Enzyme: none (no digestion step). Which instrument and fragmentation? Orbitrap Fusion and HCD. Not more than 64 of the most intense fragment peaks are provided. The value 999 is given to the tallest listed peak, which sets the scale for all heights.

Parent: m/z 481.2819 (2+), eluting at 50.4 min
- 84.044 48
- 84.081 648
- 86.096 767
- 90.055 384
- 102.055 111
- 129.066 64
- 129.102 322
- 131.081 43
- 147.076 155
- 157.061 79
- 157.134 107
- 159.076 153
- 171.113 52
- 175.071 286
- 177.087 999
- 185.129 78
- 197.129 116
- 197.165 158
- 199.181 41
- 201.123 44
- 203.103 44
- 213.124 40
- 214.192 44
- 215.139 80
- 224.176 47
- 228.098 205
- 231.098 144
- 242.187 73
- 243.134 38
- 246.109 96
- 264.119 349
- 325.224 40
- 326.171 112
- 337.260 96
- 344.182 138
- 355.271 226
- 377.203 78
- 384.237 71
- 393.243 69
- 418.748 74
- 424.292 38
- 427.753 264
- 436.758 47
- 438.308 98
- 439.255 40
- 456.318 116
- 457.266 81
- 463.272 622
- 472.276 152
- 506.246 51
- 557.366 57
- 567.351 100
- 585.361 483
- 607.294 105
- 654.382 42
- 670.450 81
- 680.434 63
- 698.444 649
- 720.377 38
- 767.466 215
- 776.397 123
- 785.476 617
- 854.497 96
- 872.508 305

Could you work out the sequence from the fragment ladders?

In neutral form, the 2+ precursor at m/z 481.2819 has a mass of 960.549 Da.

y series | from C-terminus | start H2O + H+ (19.018):
y1 90.055: +71.037 = A
y2 177.087: +87.032 = S
y3 264.119: +87.032 = S
y4 377.203: +113.084 = L/I
y5 506.246: +129.043 = E
y6 607.294: +101.048 = T
y7 720.377: +113.083 = L/I
Whole peptide (MH+) minus the last y ion: 241.18 = a gap (could be K + L/I, in either order)

b ladder, starting at 1.007 for a proton, read from the N-terminus:
b2 242.187: +241.180 = a gap (could be K + L/I, in either order)
b3 355.271: +113.084 = L/I
b4 456.318: +101.047 = T
b5 585.361: +129.043 = E
b6 698.444: +113.083 = L/I
b7 785.476: +87.032 = S
b8 872.508: +87.032 = S
Last b ion to MH+ minus water: 71.04 = A

From these steps alone: (241.180 Da)LTELSSA. Each L may be isoleucine.

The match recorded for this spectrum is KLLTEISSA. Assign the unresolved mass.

KL accounts for the 241.180 gap (calc. 241.179).
Peptide mass: 960.549 Da (calculated).

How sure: confident
Ion assignments:
84.044 imm(E-H2O)
84.081 imm(K-NH3)
86.096 imm(L/I)
90.055 y_1
102.055 imm(E)
147.076 int. SS-CO
157.061 int. SS-H2O
159.076 y_2-H2O
175.071 int. SS
177.087 y_2
197.129 int. LT-H2O
201.123 int. IS
203.103 int. TE-CO
214.192 a_2
215.139 int. LT
224.176 b_2-H2O
231.098 int. TE
242.187 b_2
243.134 int. EI
246.109 y_3-H2O
264.119 y_3
326.171 int. LTE-H2O
337.260 b_3-H2O
344.182 int. LTE
355.271 b_3
377.203 y_4
384.237 b_7-H2O^2
393.243 b_7^2
427.753 b_8-H2O^2
436.758 b_8^2
438.308 b_4-H2O
456.318 b_4
457.266 int. LLTE
472.276 precursor-H2O^2
506.246 y_5
557.366 a_5
567.351 b_5-H2O
585.361 b_5
607.294 y_6
670.450 a_6
680.434 b_6-H2O
698.444 b_6
720.377 y_7
767.466 b_7-H2O
785.476 b_7
854.497 b_8-H2O
872.508 b_8